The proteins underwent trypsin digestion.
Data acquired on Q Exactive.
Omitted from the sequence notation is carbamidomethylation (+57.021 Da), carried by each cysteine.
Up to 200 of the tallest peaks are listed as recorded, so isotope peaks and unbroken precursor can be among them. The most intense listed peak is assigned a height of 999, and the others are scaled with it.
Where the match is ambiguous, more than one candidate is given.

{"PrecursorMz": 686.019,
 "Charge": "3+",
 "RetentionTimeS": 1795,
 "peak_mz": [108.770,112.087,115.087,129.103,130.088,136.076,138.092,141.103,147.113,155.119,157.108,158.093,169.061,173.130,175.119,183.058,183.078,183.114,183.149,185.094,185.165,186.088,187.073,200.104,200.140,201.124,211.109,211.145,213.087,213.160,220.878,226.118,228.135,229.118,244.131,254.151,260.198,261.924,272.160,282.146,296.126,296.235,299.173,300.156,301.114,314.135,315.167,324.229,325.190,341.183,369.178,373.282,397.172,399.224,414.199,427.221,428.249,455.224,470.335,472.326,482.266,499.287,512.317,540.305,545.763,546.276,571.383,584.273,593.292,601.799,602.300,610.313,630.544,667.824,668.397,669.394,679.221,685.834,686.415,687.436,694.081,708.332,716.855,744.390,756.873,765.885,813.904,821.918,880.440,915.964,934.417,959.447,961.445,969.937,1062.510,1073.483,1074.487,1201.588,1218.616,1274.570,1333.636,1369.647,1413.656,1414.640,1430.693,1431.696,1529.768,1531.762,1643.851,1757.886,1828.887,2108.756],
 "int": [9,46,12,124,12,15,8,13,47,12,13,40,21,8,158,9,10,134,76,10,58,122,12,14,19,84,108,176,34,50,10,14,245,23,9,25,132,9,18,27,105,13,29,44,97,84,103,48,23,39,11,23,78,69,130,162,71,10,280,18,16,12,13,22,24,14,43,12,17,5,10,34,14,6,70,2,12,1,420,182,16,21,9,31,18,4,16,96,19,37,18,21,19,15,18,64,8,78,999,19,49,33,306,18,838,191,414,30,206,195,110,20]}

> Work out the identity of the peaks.
immonium R-NH3 at 112.087, y1-H2O at 157.108, y1-NH3 at 158.093, y1 at 175.119, internal PD-CO at 185.094, internal IV-CO at 185.165, internal NA at 186.088, internal AD at 187.073, a2 at 200.140, internal DI-CO at 201.124, b2-NH3 at 211.109, internal PD at 213.087, internal IV at 213.160, b2 at 228.135, internal DI at 229.118, internal DK at 244.131, b3-NH3 at 282.146, b3 at 299.173, internal ADI at 300.156, internal NAD at 301.114, internal PDK at 341.183, b4-NH3 at 397.172, internal ADIV at 399.224, b4 at 414.199, internal PDKN at 455.224, y9++ at 545.763, y16+++ at 610.313, y13-NH3++ at 756.873, y14++ at 821.918, y8-NH3 at 959.447, y9-NH3 at 1073.483, y9-NH3 iso1 at 1074.487, y10-NH3 at 1201.588, y10 at 1218.616, y11 at 1333.636, y12-NH3 at 1413.656, y12 at 1430.693, y12 iso1 at 1431.696, y13 at 1529.768, y15 at 1757.886

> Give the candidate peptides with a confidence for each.
LNADIVPDKNGNMTQNRR - confident